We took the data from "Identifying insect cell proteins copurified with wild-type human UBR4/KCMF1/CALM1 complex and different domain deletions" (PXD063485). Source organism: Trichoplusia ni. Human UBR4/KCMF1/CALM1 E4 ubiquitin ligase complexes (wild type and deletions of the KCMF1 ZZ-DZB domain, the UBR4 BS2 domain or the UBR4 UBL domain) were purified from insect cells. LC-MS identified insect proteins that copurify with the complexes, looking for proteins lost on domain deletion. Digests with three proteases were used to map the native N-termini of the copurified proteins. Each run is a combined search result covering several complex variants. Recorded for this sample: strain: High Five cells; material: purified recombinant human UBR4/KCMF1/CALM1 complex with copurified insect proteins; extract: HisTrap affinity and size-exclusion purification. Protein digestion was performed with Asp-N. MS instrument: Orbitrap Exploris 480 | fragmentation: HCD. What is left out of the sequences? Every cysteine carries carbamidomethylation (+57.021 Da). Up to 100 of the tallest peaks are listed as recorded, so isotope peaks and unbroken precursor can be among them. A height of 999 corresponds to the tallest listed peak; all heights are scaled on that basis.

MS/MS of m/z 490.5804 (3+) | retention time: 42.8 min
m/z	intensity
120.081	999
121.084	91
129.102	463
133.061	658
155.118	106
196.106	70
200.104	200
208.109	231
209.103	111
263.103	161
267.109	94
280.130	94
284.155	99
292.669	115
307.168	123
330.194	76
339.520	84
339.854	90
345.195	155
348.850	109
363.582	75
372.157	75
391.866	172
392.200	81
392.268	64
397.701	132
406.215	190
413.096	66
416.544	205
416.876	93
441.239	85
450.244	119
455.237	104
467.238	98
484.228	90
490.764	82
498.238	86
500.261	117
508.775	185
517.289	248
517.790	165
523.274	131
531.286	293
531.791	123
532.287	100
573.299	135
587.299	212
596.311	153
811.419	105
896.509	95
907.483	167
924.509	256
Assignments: 120.081 imm(F), 121.084 imm(F) isotope, 133.061 y1, 200.104 int AQ, 209.103 int HA, 263.103 y2-NH3, 267.109 int HE, 280.130 y2, 397.701 b7-NH3++, 406.215 b7++, 450.244 int HAQI, 484.228 int AQFH, 498.238 y8++, 531.286 b9++, 531.791 b9++ isotope, 532.287 b9++ 2nd isotope, 587.299 b10-NH3++, 811.419 b7, 896.509 a8, 907.483 b8-NH3, 924.509 b8
Proposed peptide: KAQFHAQIHEFN
Confidence: almost certain
Lower-ranked matches: -
Calculated mass: 1468.7211 Da | Bond coverage: 6 of 11 | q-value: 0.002 | Organism: Trichoplusia ni | Precursor neutral mass: 1468.719 Da | Termini: one end was not made by the enzyme | Order taken from the database: K1-F4, H5-Q7